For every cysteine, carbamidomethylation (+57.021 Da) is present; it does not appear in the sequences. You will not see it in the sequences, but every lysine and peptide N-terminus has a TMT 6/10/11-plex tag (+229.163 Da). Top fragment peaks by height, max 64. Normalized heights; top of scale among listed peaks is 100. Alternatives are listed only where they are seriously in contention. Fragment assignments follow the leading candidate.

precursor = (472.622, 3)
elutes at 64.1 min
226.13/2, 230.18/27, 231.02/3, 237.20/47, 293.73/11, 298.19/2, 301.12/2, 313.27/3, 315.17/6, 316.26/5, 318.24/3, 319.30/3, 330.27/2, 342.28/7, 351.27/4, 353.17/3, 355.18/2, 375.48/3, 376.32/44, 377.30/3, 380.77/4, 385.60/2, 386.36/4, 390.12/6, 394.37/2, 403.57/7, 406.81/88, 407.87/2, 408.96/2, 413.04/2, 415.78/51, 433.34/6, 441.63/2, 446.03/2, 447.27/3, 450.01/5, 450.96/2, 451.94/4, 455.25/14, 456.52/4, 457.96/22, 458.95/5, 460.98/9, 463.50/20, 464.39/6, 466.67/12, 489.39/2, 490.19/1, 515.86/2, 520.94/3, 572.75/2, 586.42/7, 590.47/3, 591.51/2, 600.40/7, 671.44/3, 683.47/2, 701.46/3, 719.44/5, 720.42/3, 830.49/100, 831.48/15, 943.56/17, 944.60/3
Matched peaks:
y2 2+ 237.20
y3 2+ 293.73
b5 2+ 351.27
y1 376.32
y1 13C 377.30
b6-H2O 2+ 406.81
b6 2+ 415.78
y2-H2O 455.25
b7-H2O 2+ 463.50
precursor-H2O 3+ 466.67
b8 2+ 520.94
y3 586.42
b4 600.40
b5-H2O 683.47
b5 701.46
b6 830.49
b6 13C 831.48
b7 943.56
b7 13C 944.60
Matches: {"AEVATELPK": "98%"}
Mods: only the fixed ones; Calculated mass: 1414.8437 Da; Share of listed intensity explained: 70%; Protein: Chromodomain-helicase-DNA-binding protein 1-like (CHD1L, Q86WJ1); Protein positions: 264-272; Order not shown by the fragments: A1-A4

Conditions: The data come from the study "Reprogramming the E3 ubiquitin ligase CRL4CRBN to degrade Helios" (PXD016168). The sample analysed here came from Homo sapiens. Proteins were digested with trypsin. Spectra from Orbitrap Fusion Lumos, fragmentation method CID. Fragment m/z values are accurate only to about 0.5.